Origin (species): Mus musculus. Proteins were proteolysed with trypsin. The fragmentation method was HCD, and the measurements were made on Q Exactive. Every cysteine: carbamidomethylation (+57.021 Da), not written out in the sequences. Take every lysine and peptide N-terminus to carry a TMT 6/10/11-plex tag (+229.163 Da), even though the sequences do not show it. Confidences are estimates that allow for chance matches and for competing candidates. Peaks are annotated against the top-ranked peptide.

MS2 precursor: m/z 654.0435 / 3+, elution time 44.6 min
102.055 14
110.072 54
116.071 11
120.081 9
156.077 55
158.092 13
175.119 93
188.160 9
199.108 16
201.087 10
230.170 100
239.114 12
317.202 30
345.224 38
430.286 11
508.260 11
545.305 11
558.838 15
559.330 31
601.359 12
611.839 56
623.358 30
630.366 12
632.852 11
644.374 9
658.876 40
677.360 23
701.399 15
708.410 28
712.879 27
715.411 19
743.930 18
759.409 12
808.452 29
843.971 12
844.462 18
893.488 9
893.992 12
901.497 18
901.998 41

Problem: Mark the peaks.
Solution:
102.06,immonium E
158.09,y1-NH3
175.12,y1
201.09,internal EA
230.17,whole tag
317.20,b1
345.22,y3
430.29,b2
545.31,y5
558.84,b6^2
559.33,b3
601.36,y9^2
623.36,b7^2
630.37,b4
644.37,y6
658.88,b8^2
701.40,y11^2
708.41,b9^2
715.41,y7
743.93,b10^2
759.41,b5
808.45,b11^2
843.97,b12^2

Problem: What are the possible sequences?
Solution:
1. SLEAEKEAVAEAVR [99%]

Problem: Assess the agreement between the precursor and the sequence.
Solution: Since the calculated m/z is 654.0420, the error works out to +2.3 ppm.

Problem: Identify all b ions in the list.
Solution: b1, b2, b3, b4, b5, b6, b7, b8, b9, b10, b11 and b12.

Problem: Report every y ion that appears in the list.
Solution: y1, y3, y5, y6, y7, y9 and y11.